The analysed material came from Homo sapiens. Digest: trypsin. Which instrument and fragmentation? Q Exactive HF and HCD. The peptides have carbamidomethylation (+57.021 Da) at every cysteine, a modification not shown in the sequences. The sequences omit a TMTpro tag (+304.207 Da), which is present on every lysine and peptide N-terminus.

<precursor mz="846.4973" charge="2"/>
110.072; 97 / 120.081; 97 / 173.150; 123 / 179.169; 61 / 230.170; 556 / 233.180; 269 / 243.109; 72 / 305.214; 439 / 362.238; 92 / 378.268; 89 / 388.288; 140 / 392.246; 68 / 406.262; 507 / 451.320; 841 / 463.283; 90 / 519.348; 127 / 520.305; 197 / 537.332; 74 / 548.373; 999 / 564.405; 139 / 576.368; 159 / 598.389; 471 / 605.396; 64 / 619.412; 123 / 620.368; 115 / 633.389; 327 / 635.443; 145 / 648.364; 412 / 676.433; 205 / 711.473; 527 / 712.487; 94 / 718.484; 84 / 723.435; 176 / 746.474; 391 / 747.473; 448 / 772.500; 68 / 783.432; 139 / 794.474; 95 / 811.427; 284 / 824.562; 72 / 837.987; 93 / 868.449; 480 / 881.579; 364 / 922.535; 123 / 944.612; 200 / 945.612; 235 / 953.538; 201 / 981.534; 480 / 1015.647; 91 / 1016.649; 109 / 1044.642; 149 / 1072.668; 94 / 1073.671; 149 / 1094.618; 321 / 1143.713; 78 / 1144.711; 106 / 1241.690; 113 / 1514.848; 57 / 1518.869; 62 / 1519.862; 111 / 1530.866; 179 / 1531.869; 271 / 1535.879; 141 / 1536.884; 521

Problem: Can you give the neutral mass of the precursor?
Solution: Evaluating 2 × (m/z − 1.00728) gives 1690.980 Da.

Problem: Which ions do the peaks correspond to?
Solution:
451.32 → y1
598.39 → y2
711.47 → y3
824.56 → y4
881.58 → y5
1044.64 → y6
406.26 → b1
520.31 → b2
648.36 → b3
811.43 → b4
868.45 → b5
981.53 → b6
1094.62 → b7
1241.69 → b8
378.27 → a1
620.37 → a3
783.43 → a4
953.54 → a6
837.99 → precursor-NH3^2
120.08 → imm F
305.21 → tag ion

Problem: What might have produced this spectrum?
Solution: TNQYGILFK, 0.90

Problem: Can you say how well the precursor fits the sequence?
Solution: Error -6.1 ppm vs. calculated m/z 846.5024.

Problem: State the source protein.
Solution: Superkiller complex protein 8 (SKIC8, Q9GZS3), residues 2 to 10.

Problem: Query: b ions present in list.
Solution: b1, b2, b3, b4, b5, b6, b7 and b8.

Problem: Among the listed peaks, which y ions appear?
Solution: y1, y2, y3, y4, y5 and y6.